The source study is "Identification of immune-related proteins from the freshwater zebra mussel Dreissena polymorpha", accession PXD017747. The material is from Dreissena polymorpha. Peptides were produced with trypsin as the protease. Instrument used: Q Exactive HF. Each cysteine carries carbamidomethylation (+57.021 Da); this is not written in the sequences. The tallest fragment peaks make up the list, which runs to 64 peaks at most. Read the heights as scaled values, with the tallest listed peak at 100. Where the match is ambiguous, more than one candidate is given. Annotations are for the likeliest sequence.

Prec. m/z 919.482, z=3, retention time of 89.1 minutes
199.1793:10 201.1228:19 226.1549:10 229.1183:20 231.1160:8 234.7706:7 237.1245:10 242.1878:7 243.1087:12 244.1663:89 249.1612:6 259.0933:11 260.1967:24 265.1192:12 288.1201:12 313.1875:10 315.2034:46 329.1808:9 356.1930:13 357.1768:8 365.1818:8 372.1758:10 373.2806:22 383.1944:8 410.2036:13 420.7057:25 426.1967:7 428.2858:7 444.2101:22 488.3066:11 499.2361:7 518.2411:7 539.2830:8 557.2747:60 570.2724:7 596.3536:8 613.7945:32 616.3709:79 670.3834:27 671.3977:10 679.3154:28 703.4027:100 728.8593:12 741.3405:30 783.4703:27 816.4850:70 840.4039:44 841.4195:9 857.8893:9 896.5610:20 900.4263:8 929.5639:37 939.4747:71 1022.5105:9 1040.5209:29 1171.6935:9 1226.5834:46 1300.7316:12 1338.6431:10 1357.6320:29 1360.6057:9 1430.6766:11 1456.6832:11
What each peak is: y(2) at 260.1967, y(3) at 373.2806, y(4) at 488.3066, y(6) at 616.3709, y(7) at 703.4027, y(8) at 816.4850, y(9) at 929.5639, y(11) at 1171.6935, y(12) at 1300.7316, b(4) at 499.2361, b(5) at 570.2724, b(7) at 741.3405, b(8) at 840.4039, b(8)²⁺ at 420.7057, b(9) at 939.4747, b(10) at 1040.5209, b(12) at 1226.5834, b(12)²⁺ at 613.7945, b(13) at 1357.6320, b(13)²⁺ at 679.3154, b(14) at 1456.6832, b(14)²⁺ at 728.8593, b(16)²⁺ at 857.8893, y(2)-H2O at 242.1878, b(10)-H2O at 1022.5105, int. VT at 201.1228, int. VE at 229.1183, int. MV at 231.1160, int. AGN at 243.1087, int. EE at 259.0933, int. TGE at 288.1201, int. NVV at 313.1875, int. LSGA at 329.1808, int. GADI at 357.1768, int. EEL at 372.1758
Proposed sequence: HTIM[+15.9949]AGNVVTGEMVEELLLSGADIIK
Assignment confidence: confident, 99%
Not ruled out: none
Calculated monoisotopic mass: 2755.4136 Da | Explained intensity: 65% | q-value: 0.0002 | Precursor neutral mass: 2755.424 Da | Residues whose order the peaks leave open: H1-M4, G6-N7, G11-E12, G21-A22, I25-K26